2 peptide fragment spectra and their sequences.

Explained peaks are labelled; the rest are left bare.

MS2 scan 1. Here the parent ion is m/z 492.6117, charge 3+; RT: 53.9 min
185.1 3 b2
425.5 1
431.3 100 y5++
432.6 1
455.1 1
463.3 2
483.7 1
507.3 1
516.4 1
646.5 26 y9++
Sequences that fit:
1. IAPYVAHNFSK[TMT6plex]: 90%

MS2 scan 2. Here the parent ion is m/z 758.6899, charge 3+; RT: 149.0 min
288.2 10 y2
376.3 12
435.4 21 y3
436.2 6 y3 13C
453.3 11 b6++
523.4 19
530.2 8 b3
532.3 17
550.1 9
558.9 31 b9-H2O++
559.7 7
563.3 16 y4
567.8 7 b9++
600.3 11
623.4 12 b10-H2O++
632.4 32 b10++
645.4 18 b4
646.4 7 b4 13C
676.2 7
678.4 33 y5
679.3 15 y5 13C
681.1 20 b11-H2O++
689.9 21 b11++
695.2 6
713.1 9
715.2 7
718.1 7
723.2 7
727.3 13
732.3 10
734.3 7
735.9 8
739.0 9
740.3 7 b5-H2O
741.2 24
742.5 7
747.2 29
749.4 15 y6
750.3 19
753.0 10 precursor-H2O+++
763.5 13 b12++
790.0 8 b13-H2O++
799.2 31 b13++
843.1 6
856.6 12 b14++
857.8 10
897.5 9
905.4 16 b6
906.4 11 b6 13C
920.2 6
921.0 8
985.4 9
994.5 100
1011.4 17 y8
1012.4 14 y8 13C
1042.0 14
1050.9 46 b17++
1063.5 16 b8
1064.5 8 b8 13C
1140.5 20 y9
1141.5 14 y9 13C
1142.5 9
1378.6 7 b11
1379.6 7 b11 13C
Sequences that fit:
1. [TMT6plex]-GQN[Deamidated]DLM[Oxidation]GTAEDFADQFLR: 85%
2. [TMT6plex]-GQ[Deamidated]NDLM[Oxidation]GTAEDFADQFLR: 10%
The fragments leave the site open.

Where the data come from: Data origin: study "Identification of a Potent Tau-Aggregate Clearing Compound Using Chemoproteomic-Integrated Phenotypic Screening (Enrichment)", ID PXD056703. The sample under study is from Homo sapiens. Experimental condition: strain: SH-SY5Y; material: cell lysate; extract: streptavidin enrichment of probe-labelled proteins. The proteins were cleaved with trypsin. For these measurements the instrument was Orbitrap Fusion Lumos and fragmentation was done by CID. Fragments were measured at unit resolution, so match them within 0.5 m/z.